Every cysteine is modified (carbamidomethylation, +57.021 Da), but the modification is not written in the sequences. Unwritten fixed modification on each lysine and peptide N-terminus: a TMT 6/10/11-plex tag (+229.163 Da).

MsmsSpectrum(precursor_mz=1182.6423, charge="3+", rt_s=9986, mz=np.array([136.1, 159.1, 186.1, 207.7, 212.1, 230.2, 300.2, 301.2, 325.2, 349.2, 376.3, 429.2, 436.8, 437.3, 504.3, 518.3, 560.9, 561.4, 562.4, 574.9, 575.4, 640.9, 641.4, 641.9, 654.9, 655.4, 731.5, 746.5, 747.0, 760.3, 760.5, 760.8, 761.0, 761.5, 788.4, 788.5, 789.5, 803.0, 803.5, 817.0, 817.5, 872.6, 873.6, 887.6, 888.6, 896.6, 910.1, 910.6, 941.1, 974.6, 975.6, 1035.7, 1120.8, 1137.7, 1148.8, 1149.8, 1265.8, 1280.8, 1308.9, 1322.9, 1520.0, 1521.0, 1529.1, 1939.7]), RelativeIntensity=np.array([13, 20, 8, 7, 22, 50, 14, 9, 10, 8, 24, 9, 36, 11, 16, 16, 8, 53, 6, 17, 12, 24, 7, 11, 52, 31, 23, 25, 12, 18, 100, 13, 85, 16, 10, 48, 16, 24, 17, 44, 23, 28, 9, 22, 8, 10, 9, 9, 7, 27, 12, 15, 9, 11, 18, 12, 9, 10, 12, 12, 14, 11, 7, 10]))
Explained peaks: 376.3 y1 +K, 504.3 y2 +Q, 561.4 y3 +G, 731.5 y5 +GI, 788.5 y6 +G, 887.6 y7 +V, 974.6 y8 +S, 1137.7 y9 +Y, 1265.8 y10 +Q, 1322.9 y11 +G, 872.6 b4, 436.8 b4++, 1035.7 b5 +Y, 518.3 b5++, 1148.8 b6 +I, 574.9 b6++, 1308.9 b7 +C, 654.9 b7++, 1520.0 b9 +PN, 760.5 b9++, 817.0 b10++ +I, 910.1 b11++ +W, 1120.8 a6, 136.1 immonium Y, 159.1 immonium W, 562.4 y3 iso1, 789.5 y6 iso1, 873.6 b4 iso1, 888.6 y7 iso1, 975.6 y8 iso1, 1149.8 b6 iso1, 1521.0 b9 iso1
Best match: AVKDYICPNIWLEYGQYSVGGIGQK
Reliability: confident
Molecular formula: C155[13C]12H256N35[15N]3O44S; Calculated mass: 3544.8997 Da; Precursor error: +1.5 ppm; Explained intensity: 57%; Bonds covered: 17 of 24; Source protein: Spliceosome associated factor 3, U4/U6 recycling protein (Sart3, Q9JLI8); Position in protein: 177-201; Stretches of unproven order: A1-D4, P8-N9, L12-Y14, G21-I22

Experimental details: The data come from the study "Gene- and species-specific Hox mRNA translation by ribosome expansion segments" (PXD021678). organism=Mus musculus. Experimental condition: strain: FVB; material: embryo lysate; time: embryonic day 11.5; extract: 4xS1m aptamer RNA pulldown, RNase A eluate. The protease used was trypsin. Spectra were recorded on LTQ Orbitrap Elite using HCD fragmentation. Low-resolution MS/MS; allow 0.5 m/z on fragment masses.